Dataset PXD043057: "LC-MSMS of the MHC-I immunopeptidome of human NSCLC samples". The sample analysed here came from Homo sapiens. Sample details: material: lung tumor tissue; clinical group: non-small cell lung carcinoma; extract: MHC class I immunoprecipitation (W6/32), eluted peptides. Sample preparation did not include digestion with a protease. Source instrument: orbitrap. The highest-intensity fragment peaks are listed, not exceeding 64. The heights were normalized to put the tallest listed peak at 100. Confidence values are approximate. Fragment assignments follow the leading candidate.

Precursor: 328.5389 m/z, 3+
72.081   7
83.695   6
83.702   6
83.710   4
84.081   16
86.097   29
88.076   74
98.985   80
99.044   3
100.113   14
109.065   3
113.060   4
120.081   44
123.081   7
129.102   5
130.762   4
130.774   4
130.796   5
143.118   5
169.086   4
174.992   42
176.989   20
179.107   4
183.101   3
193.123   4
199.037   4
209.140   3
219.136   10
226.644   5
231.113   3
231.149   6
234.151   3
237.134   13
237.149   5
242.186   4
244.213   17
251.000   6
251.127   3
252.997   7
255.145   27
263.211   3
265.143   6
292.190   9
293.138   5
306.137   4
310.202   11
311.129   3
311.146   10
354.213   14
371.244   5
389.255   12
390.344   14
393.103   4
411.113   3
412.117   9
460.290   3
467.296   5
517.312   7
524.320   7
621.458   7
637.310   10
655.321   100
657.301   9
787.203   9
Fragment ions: 255.145 (y2 +HV), 354.213 (y3 +V), 467.296 (y4 +L), 234.151 (y4^2+), 524.320 (y5 +G), 242.186 (b2 +KL), 389.255 (b3 +F), 460.290 (b4 +A), 517.312 (b5 +G), 237.134 (y2-H2O), 371.244 (b3-H2O), 72.081 (immonium V), 84.081 (immonium K-NH3), 86.097 (immonium L/I), 120.081 (immonium F)
ID: KLFAGLVHV (0.99)
Theoretical neutral mass: 982.5964 Da
Bonds covered: 6 of 8
Source protein: Lambda-crystallin homolog (CRYL1, Q9Y2S2)
Residues: 130-138
Organism: Homo sapiens